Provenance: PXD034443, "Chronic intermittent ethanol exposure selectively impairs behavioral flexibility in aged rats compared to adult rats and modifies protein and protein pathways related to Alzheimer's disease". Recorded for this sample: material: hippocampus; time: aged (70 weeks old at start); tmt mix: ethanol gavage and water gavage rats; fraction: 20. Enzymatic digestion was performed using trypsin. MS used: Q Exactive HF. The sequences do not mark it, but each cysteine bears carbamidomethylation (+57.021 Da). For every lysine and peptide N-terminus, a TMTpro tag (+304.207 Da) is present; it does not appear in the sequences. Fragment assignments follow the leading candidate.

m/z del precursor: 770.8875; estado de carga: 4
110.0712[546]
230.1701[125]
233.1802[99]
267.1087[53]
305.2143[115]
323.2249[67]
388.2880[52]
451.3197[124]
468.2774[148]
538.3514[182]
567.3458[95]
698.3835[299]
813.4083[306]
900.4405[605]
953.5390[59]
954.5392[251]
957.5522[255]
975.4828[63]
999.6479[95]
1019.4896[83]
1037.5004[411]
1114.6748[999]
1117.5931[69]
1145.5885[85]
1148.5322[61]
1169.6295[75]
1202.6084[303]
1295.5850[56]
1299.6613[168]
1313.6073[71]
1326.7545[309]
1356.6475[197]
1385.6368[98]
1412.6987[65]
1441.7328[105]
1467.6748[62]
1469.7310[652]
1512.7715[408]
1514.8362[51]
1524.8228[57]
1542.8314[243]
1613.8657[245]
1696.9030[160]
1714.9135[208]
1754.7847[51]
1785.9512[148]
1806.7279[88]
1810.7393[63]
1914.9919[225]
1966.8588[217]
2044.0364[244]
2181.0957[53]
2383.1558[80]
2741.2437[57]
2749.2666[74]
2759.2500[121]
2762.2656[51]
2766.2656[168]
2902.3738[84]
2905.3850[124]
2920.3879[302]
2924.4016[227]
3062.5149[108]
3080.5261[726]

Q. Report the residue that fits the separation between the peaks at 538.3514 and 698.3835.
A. The gap is 160.0321, which matches cysteine (C) with carbamidomethylation, residue mass 160.0306.

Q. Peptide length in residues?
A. 19 residues in total.

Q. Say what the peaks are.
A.
- 451.3197: y_1 +K
- 538.3514: y_2 +S
- 698.3835: y_3 +C
- 813.4083: y_4 +D
- 900.4405: y_5 +S
- 1037.5004: y_6 +H
- 1295.5850: y_8 +EE
- 1467.6748: y_10 +TA
- 1754.7847: y_13 +SEA
- 1966.8588: y_15 +PD
- 468.2774: b_1 +Y
- 567.3458: b_2 +V
- 999.6479: b_3 +K
- 1114.6748: b_4 +D
- 1326.7545: b_6 +PD
- 1542.8314: b_8 +SE
- 1613.8657: b_9 +A
- 1714.9135: b_10 +T
- 1785.9512: b_11 +A
- 1914.9919: b_12 +E
- 2044.0364: b_13 +E
- 2181.0957: b_14 +H
- 2383.1558: b_16 +SD
- 1019.4896: y_6-H2O
- 1148.5322: y_7-H2O
- 1524.8228: b_8-H2O
- 1696.9030: b_10-H2O
- 1514.8362: a_8
- 3080.5261: precursor
- 267.1087: internal EH
- 110.0712: immonium H
- 305.2143: tag ion

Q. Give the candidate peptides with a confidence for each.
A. YVKDPDSEATAEEHSDCSK (0.99)

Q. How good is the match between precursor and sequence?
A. Using the theoretical m/z of 770.8879, one obtains an error of -0.6 ppm.

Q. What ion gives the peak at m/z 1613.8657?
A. Assignment for m/z 1613.8657: b_9, i.e. the first 9 residues (YVKDPDSEA), charge 1+.